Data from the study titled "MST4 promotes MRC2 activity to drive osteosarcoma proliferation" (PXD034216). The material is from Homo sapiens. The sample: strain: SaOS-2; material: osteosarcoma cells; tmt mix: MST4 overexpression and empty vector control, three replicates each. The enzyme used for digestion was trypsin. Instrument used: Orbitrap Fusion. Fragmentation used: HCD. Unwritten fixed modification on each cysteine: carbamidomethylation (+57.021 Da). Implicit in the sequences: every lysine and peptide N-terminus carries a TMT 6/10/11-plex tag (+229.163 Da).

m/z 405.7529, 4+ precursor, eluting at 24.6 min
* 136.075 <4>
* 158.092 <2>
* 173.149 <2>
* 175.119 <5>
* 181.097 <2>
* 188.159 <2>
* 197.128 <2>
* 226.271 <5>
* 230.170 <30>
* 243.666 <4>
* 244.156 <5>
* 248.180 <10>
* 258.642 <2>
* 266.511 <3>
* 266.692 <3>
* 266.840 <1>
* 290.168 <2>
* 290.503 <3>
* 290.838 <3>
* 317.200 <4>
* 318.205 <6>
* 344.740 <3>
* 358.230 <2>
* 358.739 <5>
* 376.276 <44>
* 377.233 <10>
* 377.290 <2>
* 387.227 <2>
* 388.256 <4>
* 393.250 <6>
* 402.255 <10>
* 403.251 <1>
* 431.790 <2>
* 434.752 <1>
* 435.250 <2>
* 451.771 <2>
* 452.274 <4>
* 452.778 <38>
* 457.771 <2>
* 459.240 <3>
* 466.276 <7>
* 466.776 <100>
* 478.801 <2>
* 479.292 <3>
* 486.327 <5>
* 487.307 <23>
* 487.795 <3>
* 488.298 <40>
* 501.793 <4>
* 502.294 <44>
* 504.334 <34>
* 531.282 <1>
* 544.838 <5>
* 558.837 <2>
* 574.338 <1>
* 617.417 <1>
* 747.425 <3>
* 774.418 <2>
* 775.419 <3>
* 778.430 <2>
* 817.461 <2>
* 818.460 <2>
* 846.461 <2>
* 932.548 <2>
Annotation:
376.276 → y1
504.334 → y2
617.417 → y3
358.739 → b2²⁺
402.255 → b3²⁺
932.548 → b4
466.776 → b4²⁺
502.294 → b5²⁺
558.837 → b6²⁺
487.307 → y2-NH3
244.156 → y2-NH3²⁺
393.250 → b3-H2O²⁺
457.771 → b4-H2O²⁺
574.338 → int(KSE)
230.170 → whole tag
Suggested sequence: EKSEAIQK (99%)
Precursor mass error: -2.3 ppm
Explained intensity: 58%
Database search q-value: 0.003
Protein: SUN domain-containing protein 1 (SUN1, O94901)
Position in protein: 447-454
Order not fixed by the main ion series: E1-K2